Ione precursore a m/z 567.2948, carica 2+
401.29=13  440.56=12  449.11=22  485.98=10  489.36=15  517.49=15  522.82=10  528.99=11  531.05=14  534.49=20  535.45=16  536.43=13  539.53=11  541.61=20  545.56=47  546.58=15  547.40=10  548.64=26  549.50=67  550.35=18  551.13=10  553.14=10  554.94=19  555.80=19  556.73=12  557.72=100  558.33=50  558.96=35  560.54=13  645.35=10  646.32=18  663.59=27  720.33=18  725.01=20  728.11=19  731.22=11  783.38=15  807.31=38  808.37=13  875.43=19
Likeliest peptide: GVAVSSVEETR 90%
PTMs: none
Monoisotopic mass: 1132.5724 Da
Precursor error: +2.3 ppm
Explained intensity: 16%
Backbone bonds with an ion: 3 of 10
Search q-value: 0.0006
Protein's organism: Pisum sativum
Precursor neutral mass: 1132.575 Da
Residues whose order the peaks leave open: G1-V2, A3-V4, S6-R11
Assigned peaks: y6 (720.33), y7 (807.31), y9++ (489.36), precursor-H2O++ (558.33), y7 13C (808.37)

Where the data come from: This sample is of Lathyrus oleraceus origin. Sample conditions: strain: k-3358 (low responsive); material: root; treatment: Rhizobium leguminosarum bv. viciae RCAM 1026 + arbuscular mycorrhizal fungi; time: 4 weeks growth; medium: non-sterile soil. Digestion of the proteins employed trypsin. Mass spectrometer: LTQ Orbitrap. Fragmentation method: CID. MS2 resolution: low (0.5 m/z tolerance).